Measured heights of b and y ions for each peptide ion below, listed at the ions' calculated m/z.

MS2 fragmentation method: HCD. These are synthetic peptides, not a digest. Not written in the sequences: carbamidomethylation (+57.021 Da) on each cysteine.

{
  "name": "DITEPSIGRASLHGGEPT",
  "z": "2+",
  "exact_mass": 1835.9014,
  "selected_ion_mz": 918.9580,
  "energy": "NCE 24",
  "mzs": [217.118, 229.118, 330.166, 459.209, 460.204, 597.263, 689.360, 689.857, 717.870, 746.381, 754.379, 804.902, 810.902, 859.429, 861.444, 1081.538, 1240.653, 1377.712, 1378.707, 1620.798],
  "intensities": [28, 6, 6, 3, 3, 9, 9, 41, 6, 6, 6, 16, 100, 9, 9, 6, 9, 6, 19, 6],
  "annotation": ["y2", "b2", "b3", "b4", "y5", "y6", "b13²⁺", "y14²⁺", "b14²⁺", "b15²⁺", "y15²⁺", "y16²⁺", "b16²⁺", "b17²⁺", "y17²⁺", "y11", "b12", "b13", "y14", "b16"]
}

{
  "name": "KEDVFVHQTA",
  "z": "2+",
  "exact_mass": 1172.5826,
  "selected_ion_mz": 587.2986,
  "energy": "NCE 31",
  "mzs": [191.103, 258.145, 319.161, 373.172, 428.222, 456.220, 472.240, 492.251, 542.775, 555.289, 619.309, 702.357, 718.377, 801.425, 855.436, 916.452, 983.495, 1045.495],
  "intensities": [18, 14, 24, 20, 47, 71, 12, 100, 57, 8, 16, 18, 39, 10, 76, 25, 12, 22],
  "annotation": ["y2", "b2", "y3", "b3", "b7²⁺", "y4", "b4", "b8²⁺", "b9²⁺", "y5", "b5", "y6", "b6", "y7", "b7", "y8", "b8", "y9"]
}

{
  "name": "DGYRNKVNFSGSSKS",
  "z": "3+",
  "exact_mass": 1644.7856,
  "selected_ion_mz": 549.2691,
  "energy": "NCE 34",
  "mzs": [106.050, 173.056, 234.145, 321.177, 336.119, 350.169, 367.683, 407.190, 408.209, 417.217, 465.230, 474.238, 492.220, 547.773, 552.262, 577.794, 591.289, 606.263, 619.799, 663.315, 699.331, 706.831, 734.358, 770.879, 813.374, 833.426, 912.442, 947.469],
  "intensities": [40, 8, 31, 22, 3, 13, 15, 4, 100, 87, 61, 32, 24, 22, 95, 9, 18, 40, 20, 30, 50, 32, 92, 11, 65, 35, 10, 18],
  "annotation": ["y1", "b2", "y2", "y3", "b3", "y7²⁺", "b6²⁺", "y8²⁺", "y4", "b7²⁺", "y5", "b8²⁺", "b4", "b9²⁺", "y6", "y11²⁺", "b10²⁺", "b5", "b11²⁺", "b12²⁺", "y7", "b13²⁺", "b6", "b14²⁺", "y8", "b7", "y9", "b8"]
}

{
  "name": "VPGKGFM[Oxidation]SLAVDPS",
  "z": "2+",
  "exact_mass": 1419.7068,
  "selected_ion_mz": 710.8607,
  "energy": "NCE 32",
  "mzs": [197.128, 203.103, 318.130, 382.245, 467.247, 502.765, 586.335, 609.813, 661.326, 733.370, 820.402, 933.486, 1004.523, 1103.592, 1218.619],
  "intensities": [2, 100, 23, 2, 2, 4, 2, 4, 1, 2, 2, 3, 10, 7, 13],
  "annotation": ["b2", "y2", "y3", "b4", "b9²⁺", "b10²⁺", "b6", "b12²⁺", "y13²⁺", "b7", "b8", "b9", "b10", "b11", "b12"]
}

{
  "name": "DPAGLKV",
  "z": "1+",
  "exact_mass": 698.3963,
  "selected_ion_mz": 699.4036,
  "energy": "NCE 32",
  "mzs": [213.087, 246.181, 284.124, 341.146, 359.265, 416.287, 454.230, 487.324, 582.325, 584.377],
  "intensities": [7, 40, 13, 79, 7, 19, 47, 7, 8, 100],
  "annotation": ["b2", "y2", "b3", "b4", "y3", "y4", "b5", "y5", "b6", "y6"]
}

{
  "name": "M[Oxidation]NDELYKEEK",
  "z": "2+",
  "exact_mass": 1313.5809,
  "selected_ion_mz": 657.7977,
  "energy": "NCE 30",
  "mzs": [147.113, 262.086, 276.155, 377.113, 405.198, 469.745, 506.155, 520.224, 527.259, 533.293, 584.280, 619.239, 696.356, 782.303, 809.440, 938.483, 1039.440, 1053.510, 1167.553, 1168.483],
  "intensities": [69, 65, 83, 54, 46, 3, 55, 3, 16, 65, 26, 26, 88, 13, 70, 70, 35, 100, 37, 33],
  "annotation": ["y1", "b2", "y2", "b3", "y3", "y7²⁺", "b4", "b8²⁺", "y8²⁺", "y4", "y9²⁺", "b5", "y5", "b6", "y6", "y7", "b8", "y8", "y9", "b9"]
}

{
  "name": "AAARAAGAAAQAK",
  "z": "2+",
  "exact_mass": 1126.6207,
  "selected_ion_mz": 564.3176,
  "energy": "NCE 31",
  "mzs": [143.081, 147.113, 214.119, 218.150, 346.208, 356.198, 391.717, 417.246, 441.257, 455.746, 491.265, 493.281, 640.353, 687.378, 711.390, 782.427, 910.485, 981.522],
  "intensities": [19, 56, 8, 89, 16, 25, 34, 15, 11, 34, 16, 14, 9, 9, 42, 92, 100, 81],
  "annotation": ["b2", "y1", "b3", "y2", "y3", "b9²⁺", "b10²⁺", "y4", "b5", "b11²⁺", "b12²⁺", "y11²⁺", "b8", "y8", "b9", "b10", "b11", "b12"]
}

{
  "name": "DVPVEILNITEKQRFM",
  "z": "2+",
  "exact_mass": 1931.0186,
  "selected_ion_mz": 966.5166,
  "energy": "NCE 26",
  "mzs": [653.350, 709.381, 859.469, 891.991, 909.003, 939.472, 1166.599, 1279.683],
  "intensities": [6, 6, 100, 6, 12, 12, 12, 6],
  "annotation": ["b6", "y5", "y14²⁺", "b15²⁺", "y15²⁺", "y7", "y9", "y10"]
}

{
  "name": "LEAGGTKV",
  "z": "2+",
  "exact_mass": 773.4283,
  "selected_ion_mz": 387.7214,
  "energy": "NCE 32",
  "mzs": [118.086, 243.134, 246.181, 347.229, 404.250, 461.272, 532.309, 661.352],
  "intensities": [16, 64, 68, 14, 10, 36, 100, 45],
  "annotation": ["y1", "b2", "y2", "y3", "y4", "y5", "y6", "y7"]
}

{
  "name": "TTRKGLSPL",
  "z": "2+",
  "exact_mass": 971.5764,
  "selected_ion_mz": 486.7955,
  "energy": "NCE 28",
  "mzs": [229.155, 316.187, 372.722, 421.248, 486.292, 487.299, 657.404, 744.436, 770.488],
  "intensities": [43, 6, 2, 9, 2, 100, 9, 28, 1],
  "annotation": ["y2", "y3", "b7²⁺", "b8²⁺", "y5", "b4", "b6", "b7", "y7"]
}

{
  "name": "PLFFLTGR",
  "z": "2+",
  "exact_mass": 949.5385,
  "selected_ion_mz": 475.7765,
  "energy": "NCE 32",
  "mzs": [175.119, 211.144, 232.140, 333.188, 358.213, 446.272, 505.281, 593.341, 740.409, 853.493],
  "intensities": [8, 42, 2, 9, 9, 18, 2, 40, 100, 32],
  "annotation": ["y1", "b2", "y2", "y3", "b3", "y4", "b4", "y5", "y6", "y7"]
}

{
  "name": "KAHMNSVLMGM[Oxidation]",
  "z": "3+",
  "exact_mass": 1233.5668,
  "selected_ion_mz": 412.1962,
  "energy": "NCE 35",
  "mzs": [166.053, 200.139, 223.075, 291.644, 335.160, 337.198, 354.115, 384.695, 441.237, 468.239, 582.282, 653.300, 669.314, 768.382, 881.466],
  "intensities": [100, 3, 74, 6, 16, 14, 6, 28, 14, 6, 3, 1, 10, 22, 12],
  "annotation": ["y1", "b2", "y2", "b5²⁺", "b6²⁺", "b3", "y3", "b7²⁺", "b8²⁺", "b4", "b5", "y6", "b6", "b7", "b8"]
}

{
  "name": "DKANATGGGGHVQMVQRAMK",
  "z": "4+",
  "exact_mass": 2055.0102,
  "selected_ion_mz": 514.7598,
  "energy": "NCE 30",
  "mzs": [147.113, 244.129, 250.627, 278.153, 301.151, 315.166, 329.661, 349.190, 358.172, 409.886, 428.894, 429.209, 432.233, 447.901, 466.908, 483.723, 485.915, 496.262, 500.246, 505.292, 519.598, 533.257, 543.277, 545.797, 569.950, 581.291, 593.629, 597.286, 601.294, 604.970, 614.326, 633.350, 637.309, 642.837, 671.348, 699.858, 728.369, 732.419, 778.893, 814.411, 829.380, 863.459, 991.518, 1090.586],
  "intensities": [22, 19, 2, 17, 7, 9, 2, 1, 4, 6, 3, 14, 2, 7, 14, 7, 33, 10, 26, 7, 20, 3, 7, 13, 5, 5, 11, 8, 3, 5, 8, 10, 6, 4, 9, 24, 100, 4, 32, 14, 1, 4, 4, 2],
  "annotation": ["y1", "b2", "b5²⁺", "y2", "b6²⁺", "b3", "b7²⁺", "y3", "b8²⁺", "y10³⁺", "y11³⁺", "b4", "y7²⁺", "y12³⁺", "y13³⁺", "b11²⁺", "y14³⁺", "y8²⁺", "b5", "y4", "y15³⁺", "b12²⁺", "y16³⁺", "y9²⁺", "b17³⁺", "y17³⁺", "b18³⁺", "b13²⁺", "b6", "y18³⁺", "y10²⁺", "y5", "b19³⁺", "y11²⁺", "y12²⁺", "y13²⁺", "y14²⁺", "y6", "y15²⁺", "y16²⁺", "b10", "y7", "y8", "y9"]
}